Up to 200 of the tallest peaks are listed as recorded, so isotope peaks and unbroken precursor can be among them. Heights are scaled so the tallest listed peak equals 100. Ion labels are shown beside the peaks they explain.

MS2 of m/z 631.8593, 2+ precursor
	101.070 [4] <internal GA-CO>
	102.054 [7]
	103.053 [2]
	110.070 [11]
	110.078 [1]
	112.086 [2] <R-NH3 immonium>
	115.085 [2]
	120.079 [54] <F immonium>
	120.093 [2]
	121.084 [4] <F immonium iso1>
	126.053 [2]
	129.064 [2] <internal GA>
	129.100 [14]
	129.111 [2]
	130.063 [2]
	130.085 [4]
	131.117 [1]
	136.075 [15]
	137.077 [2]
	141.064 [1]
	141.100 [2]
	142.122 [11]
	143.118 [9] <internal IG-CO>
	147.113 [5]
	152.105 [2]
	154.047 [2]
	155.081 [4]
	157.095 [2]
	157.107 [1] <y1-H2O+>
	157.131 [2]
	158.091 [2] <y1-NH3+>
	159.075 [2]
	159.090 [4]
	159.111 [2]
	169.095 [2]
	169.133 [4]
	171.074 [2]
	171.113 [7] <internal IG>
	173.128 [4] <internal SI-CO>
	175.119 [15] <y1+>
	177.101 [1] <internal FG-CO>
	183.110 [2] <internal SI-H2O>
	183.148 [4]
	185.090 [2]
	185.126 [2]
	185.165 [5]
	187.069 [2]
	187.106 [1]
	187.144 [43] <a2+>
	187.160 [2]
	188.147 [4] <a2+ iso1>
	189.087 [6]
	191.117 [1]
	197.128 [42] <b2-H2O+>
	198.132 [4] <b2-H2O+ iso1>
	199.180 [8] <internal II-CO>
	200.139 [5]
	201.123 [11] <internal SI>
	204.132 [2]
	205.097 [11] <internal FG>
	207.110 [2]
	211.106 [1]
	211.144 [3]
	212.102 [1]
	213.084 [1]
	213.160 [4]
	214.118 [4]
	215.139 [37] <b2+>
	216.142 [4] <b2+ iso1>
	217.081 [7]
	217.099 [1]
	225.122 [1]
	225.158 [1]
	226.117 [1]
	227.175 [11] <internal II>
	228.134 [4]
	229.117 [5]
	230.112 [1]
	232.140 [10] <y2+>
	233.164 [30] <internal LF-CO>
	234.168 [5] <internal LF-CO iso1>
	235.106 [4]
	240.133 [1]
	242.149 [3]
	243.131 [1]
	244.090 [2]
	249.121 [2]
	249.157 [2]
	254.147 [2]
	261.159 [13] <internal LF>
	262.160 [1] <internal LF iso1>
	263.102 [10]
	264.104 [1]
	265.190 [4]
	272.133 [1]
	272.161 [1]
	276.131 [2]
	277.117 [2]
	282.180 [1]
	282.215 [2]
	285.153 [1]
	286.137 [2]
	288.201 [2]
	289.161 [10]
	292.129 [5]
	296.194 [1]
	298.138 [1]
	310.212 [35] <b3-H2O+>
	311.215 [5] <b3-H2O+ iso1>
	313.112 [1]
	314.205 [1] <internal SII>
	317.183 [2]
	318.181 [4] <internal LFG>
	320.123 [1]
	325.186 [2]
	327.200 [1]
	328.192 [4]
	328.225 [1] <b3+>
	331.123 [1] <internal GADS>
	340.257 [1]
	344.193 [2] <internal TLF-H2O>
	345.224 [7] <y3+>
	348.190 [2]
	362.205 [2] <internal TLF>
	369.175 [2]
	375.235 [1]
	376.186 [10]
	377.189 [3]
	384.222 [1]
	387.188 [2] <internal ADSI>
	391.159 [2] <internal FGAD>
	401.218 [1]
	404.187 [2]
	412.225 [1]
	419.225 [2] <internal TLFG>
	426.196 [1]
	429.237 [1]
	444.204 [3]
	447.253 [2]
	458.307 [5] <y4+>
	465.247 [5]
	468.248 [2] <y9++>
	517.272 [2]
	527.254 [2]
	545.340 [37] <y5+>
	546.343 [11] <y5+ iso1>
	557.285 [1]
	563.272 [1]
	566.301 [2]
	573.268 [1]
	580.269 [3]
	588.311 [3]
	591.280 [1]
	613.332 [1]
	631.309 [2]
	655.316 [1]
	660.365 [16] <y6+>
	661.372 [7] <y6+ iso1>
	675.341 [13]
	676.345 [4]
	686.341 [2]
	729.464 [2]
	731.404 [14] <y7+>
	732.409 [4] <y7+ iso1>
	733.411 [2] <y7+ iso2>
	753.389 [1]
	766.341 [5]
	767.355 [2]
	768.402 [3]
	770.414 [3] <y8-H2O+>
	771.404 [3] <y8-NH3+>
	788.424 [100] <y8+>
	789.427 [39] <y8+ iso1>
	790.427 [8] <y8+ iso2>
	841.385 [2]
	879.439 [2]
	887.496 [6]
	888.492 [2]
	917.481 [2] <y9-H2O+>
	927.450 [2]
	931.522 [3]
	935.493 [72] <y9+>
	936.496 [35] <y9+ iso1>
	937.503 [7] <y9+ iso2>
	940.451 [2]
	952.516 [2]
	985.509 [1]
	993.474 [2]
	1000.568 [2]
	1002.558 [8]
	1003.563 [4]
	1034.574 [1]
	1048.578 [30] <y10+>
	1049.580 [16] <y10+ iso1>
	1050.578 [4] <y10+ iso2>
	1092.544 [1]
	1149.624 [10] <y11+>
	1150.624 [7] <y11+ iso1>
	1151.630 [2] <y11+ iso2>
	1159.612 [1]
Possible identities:
- ITLFGADSIIGR	99%
Modified residues: none | Precursor error: +0.8 ppm | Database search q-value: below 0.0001 | Protein: Superoxide dismutase [Cu-Zn] (Sod1, P61851) | Location: 103-114 | Taxon: Drosophila melanogaster | Stretches of unproven order: none

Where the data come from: Species of origin: Drosophila melanogaster. The protease used was trypsin. The instrument in this experiment was Q Exactive; ions were fragmented by HCD.